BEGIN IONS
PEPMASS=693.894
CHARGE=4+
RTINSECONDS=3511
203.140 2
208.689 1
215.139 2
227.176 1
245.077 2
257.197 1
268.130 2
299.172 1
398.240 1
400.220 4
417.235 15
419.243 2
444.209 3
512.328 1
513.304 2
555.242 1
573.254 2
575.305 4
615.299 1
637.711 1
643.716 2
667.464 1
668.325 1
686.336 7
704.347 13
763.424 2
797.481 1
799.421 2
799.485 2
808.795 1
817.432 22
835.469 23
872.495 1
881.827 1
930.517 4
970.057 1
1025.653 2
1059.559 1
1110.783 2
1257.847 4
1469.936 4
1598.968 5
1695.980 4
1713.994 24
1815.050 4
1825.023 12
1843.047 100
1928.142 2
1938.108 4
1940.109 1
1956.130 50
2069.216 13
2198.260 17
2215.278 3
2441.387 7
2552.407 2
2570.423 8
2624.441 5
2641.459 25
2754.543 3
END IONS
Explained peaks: 203.140 = y2; 575.305 = y5; 704.347 = y6; 817.432 = y7; 930.517 = y8; 1059.559 = y9; 257.197 = b2; 1110.783 = b9; 1257.847 = b10; 1469.936 = b12; 1598.968 = b13; 1713.994 = b14; 1843.047 = b15; 1956.130 = b16; 2069.216 = b17; 2198.260 = b18; 2441.387 = b20; 2570.423 = b21; 2641.459 = b22; 686.336 = y6-18; 799.421 = y7-18; 1695.980 = b14-18; 1825.023 = b15-18; 1938.108 = b16-18; 970.057 = b16-17^2; 2552.407 = b21-18; 2624.441 = b22-17; 1815.050 = a15; 1928.142 = a16; 227.176 = int. IL; 245.077 = int. DE; 444.209 = int. KDEA
Peptide candidates:
- KKKKKKNVKFPDEDEILEKDEAL | almost certain, 99%
Elemental formula: C124H210N32O39
Calculated mass: 2771.5433 Da
Backbone bonds with an ion: 13 of 22
Taxon: Homo sapiens
Precursor neutral mass: 2771.547 Da
Order not fixed by the main ion series: K3-K9, P11-D12, K19-D20

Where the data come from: Sample origin: Homo sapiens. Experimental condition: material: lung tumor tissue; clinical group: non-small cell lung carcinoma; extract: MHC class I immunoprecipitation (W6/32), eluted peptides. Digestion enzyme: none used. For these measurements the instrument was orbitrap.